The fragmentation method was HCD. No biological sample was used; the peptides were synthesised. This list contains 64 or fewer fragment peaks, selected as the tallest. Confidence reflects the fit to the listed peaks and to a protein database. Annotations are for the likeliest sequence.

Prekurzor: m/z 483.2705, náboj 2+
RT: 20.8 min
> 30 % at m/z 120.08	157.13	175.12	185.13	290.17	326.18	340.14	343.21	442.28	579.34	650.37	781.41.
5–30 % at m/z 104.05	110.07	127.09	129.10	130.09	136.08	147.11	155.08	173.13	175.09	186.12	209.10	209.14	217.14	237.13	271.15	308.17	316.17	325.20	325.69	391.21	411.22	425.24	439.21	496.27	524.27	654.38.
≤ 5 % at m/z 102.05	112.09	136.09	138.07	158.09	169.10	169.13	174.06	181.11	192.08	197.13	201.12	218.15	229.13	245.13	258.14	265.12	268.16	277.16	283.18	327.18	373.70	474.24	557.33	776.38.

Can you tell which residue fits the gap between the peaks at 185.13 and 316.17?
The gap amounts to 131.04; the matching residue is methionine (M) at residue mass 131.04.

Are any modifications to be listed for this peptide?
Nope.

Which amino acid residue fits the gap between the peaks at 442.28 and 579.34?
The gap equals 137.06 and corresponds to histidine (H), which has a residue mass of 137.06.

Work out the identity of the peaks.
y1 175.12, y3 343.21, y4 442.28, y5 579.34, y5++ 290.17, y6 650.37, y6++ 325.69, y7 781.41, y7++ 391.21, b2 185.13, b3 316.17, b5 524.27, y1-NH3 158.09, y2-NH3 229.13, y3-H2O 325.20, y3-NH3 326.18, a2 157.13, a5 496.27, PA internal 169.10, VP-CO internal 169.13, AH-CO internal 181.11, VP internal 197.13, AH internal 209.10, HV-CO internal 209.14, IM-CO internal 217.14, HV internal 237.13, IM internal 245.13, VPA internal 268.16, AHV internal 308.17, MAH internal 340.14, MAHV internal 439.21, Imm-M 104.05, Imm-H 110.07, Imm-R-NH3 112.09

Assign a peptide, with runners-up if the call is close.
AIMAHVPAR
Match confidence: firm, 99%
Could also be: none

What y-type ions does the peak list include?
y1, y3, y4, y5, y6 and y7.

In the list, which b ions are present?
b2, b3 and b5.